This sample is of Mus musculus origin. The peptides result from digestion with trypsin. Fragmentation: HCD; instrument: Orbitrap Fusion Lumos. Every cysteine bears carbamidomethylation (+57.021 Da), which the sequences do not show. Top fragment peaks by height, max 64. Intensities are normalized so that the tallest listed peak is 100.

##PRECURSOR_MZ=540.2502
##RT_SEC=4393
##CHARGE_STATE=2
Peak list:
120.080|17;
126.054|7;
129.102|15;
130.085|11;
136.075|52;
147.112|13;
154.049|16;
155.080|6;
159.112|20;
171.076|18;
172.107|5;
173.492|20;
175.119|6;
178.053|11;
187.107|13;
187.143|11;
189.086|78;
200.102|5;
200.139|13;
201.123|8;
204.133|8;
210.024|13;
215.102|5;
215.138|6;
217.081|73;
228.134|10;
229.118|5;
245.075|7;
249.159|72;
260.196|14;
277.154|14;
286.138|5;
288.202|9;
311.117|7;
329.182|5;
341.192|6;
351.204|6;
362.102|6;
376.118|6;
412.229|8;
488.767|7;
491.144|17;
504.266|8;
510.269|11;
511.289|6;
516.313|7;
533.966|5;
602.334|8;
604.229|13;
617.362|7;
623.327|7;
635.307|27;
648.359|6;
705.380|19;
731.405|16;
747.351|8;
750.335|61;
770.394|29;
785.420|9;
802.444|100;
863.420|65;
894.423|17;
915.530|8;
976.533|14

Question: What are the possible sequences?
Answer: SEIDMN(deam)EIK (probable, 95%)

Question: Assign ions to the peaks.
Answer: y(1)-H2O at 129.10, y(1)-NH3 at 130.09, y(1) at 147.11, a(2) at 189.09, b(2) at 217.08, y(2) at 260.20, int DMN(deam) at 362.10, int MN(deam)E at 376.12, int DMN(deam)E at 491.14, y(4) at 504.27, y(5) at 635.31, y(6) at 750.34, y(7) at 863.42

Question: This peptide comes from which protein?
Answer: Annexin A1 (Anxa1, P10107), residues 304 to 312.